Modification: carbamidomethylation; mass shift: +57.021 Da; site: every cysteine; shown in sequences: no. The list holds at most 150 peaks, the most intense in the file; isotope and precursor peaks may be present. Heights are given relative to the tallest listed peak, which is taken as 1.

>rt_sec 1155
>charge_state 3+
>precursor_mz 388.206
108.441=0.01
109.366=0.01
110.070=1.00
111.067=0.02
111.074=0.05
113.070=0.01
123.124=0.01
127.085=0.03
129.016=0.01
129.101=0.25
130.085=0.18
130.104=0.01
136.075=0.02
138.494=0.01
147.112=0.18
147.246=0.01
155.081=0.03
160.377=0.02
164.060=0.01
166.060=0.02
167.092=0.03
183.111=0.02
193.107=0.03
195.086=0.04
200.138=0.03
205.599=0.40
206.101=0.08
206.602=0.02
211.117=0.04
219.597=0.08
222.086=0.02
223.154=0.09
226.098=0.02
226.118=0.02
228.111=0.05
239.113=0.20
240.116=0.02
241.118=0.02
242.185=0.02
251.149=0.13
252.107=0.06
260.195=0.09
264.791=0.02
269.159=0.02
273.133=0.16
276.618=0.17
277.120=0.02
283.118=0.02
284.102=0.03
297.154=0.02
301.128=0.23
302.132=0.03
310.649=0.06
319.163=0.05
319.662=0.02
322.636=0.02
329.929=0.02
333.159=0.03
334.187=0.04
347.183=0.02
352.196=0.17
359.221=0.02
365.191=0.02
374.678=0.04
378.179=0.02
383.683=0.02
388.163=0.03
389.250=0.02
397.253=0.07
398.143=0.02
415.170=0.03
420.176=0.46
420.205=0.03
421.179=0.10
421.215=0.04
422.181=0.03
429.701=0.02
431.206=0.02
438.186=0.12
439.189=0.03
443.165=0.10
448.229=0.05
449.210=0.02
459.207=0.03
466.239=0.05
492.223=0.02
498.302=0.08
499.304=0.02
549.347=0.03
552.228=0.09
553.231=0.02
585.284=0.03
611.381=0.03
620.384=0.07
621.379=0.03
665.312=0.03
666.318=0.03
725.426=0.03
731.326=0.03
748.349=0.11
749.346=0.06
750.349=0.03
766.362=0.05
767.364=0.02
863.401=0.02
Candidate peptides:
1. HYHNLTHLK (very high, 99%)
Mods: none
Molecular formula: C53H79N17O13
Share of listed intensity explained: 71%
Cleavages seen: 7 of 8
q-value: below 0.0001
From protein: Metal-dependent HD superfamily phosphohydrolase (Fjoh_4748, A5FAM7)
Location: 38-46
Neutral mass: 1161.596 Da
Residues whose order the peaks leave open: H1-Y2
Fragment assignments: immonium H = 110.070, immonium H 13C = 111.074, y1-H2O = 129.101, y1-NH3 = 130.085, y1-H2O 13C = 130.104, immonium Y = 136.075, y1 = 147.112, internal TH-CO = 211.117, b3++ = 219.597, internal HL-CO = 223.154, internal TH = 239.113, internal TH 13C = 240.116, y2-H2O = 242.185, internal HL = 251.149, internal HN = 252.107, y2 = 260.195, a2 = 273.133, b4++ = 276.618, b4++ 13C = 277.120, b2-H2O = 283.118, b2 = 301.128, b2 13C = 302.132, b5++ = 333.159, internal LTH-H2O = 334.187, internal LTH = 352.196, internal HNL = 365.191, b6-H2O++ = 374.678, b6++ = 383.683, y3 = 397.253, internal YHN = 415.170, b3-H2O = 420.176, b3-H2O 13C = 421.179, b3-H2O 13C2 = 422.181, b3 = 438.186, b3 13C = 439.189, internal HNLT = 466.239, y4 = 498.302, y4 13C = 499.304, b4 = 552.228, b4 13C = 553.231, y5 = 611.381, b5 = 665.312, y6 = 725.426, b6-H2O = 748.349, b6-H2O 13C = 749.346, b6-H2O 13C2 = 750.349, b6 = 766.362, b6 13C = 767.364

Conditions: The biological material was derived from Flavobacterium johnsoniae UW101. Sample details: strain: UW101; material: soluble fraction; extract: SDS-PAGE gel bands, trypsin digest. Enzyme: trypsin. Instrument for these spectra: Orbitrap Fusion Lumos.